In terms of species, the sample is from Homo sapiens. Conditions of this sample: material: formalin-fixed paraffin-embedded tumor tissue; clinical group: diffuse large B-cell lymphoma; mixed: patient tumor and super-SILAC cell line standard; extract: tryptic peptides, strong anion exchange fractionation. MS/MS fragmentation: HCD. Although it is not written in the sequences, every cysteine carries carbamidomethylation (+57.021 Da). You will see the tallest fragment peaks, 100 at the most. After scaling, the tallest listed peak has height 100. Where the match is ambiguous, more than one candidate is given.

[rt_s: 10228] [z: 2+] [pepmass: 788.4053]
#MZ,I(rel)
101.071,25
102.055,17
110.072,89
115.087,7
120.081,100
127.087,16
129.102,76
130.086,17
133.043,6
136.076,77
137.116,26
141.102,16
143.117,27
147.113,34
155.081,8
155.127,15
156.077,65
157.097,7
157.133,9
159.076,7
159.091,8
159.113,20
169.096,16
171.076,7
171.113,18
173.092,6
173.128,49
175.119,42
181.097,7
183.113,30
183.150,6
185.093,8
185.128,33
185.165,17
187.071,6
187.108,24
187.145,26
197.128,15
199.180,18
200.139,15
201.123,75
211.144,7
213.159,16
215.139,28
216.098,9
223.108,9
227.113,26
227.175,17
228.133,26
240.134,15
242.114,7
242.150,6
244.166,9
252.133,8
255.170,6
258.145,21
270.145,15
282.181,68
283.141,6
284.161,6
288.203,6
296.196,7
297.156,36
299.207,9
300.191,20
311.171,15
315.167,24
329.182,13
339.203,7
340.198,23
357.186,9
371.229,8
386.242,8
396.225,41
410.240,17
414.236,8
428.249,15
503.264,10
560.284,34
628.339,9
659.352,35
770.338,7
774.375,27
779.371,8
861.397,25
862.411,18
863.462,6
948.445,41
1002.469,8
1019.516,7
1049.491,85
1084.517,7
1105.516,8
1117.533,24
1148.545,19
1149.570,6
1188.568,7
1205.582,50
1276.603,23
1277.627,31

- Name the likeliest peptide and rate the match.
  ISVAGVTSSN[Deamidated]VGYLAH (firm)

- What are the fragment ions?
  immonium H	110.07
GV-CO internal	129.10
immonium Y	136.08
VA-CO internal	143.12
y(1)	156.08
GV internal	157.10
LA-CO internal	157.13
SV-CO internal	159.11
SV-H2O internal	169.10
VA internal	171.11
a(2)	173.13
b(2)-H2O	183.11
LA internal	185.13
SV internal	187.11
b(2)	201.12
y(2)	227.11
VAG internal	228.13
SVA-H2O internal	240.13
SVA internal	258.15
b(3)-H2O	282.18
b(3)	300.19
SVAG internal	315.17
AGVT internal	329.18
y(3)	340.20
b(4)	371.23
b(5)-H2O	410.24
b(5)	428.25
y(4)	503.26
y(5)	560.28
y(6)	659.35
y(7)	774.38
y(9)	948.45
y(10)	1049.49
y(11)	1148.55
y(12)-NH3	1188.57
y(12)	1205.58
y(13)	1276.60